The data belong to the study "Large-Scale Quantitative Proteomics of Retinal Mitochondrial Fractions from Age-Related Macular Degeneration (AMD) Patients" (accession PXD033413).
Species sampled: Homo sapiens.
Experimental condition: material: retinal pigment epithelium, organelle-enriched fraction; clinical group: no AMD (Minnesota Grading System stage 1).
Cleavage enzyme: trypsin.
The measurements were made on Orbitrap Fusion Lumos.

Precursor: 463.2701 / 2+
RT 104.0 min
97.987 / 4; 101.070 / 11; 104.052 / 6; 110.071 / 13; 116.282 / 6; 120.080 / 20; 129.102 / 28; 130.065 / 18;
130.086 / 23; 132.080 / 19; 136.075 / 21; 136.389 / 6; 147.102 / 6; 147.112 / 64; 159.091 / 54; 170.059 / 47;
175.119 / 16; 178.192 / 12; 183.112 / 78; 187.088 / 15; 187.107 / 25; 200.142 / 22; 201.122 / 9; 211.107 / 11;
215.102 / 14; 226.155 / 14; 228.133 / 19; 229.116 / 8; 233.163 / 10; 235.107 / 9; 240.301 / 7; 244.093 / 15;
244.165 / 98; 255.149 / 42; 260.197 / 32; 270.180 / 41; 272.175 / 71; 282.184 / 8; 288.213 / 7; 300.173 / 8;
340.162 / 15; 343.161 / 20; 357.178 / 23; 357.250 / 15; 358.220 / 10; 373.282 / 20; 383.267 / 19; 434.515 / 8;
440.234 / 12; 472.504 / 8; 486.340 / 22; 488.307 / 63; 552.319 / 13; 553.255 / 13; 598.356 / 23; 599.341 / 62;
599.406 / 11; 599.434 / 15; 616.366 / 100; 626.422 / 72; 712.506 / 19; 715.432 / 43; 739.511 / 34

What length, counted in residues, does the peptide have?
Length: 8 residues.

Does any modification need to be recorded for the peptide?
Yes, as follows: cyclisation to pyroglutamate on the N-terminus.

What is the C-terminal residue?
Lysine, i.e. K.

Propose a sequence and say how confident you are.
(pyro)-QVVQDLLK
ID confidence: firm
Close rivals: none found

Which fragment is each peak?
ion	m/z
y(5)	616.37
a(2)	183.11
y(1)	147.11
y(4)	488.31
y(5)-NH3	599.34
y(6)	715.43
y(2)	260.20
y(1)-H2O	129.10
int. QDL	357.18
y(1)-NH3	130.09
y(5)-H2O	598.36
int. VQD	343.16
y(3)	373.28
b(5)	553.26
imm. Q	101.07
b(2)	211.11
y(6)++	358.22
a(3)	282.18
y(5)-NH3++	300.17

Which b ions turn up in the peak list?
b2 and b5.

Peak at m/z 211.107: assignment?
The peak at m/z 211.107 is b(2): the first 2 residues (QV), charge 1+.

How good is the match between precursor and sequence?
The calculated m/z is 463.2713, so the error is -2.6 ppm.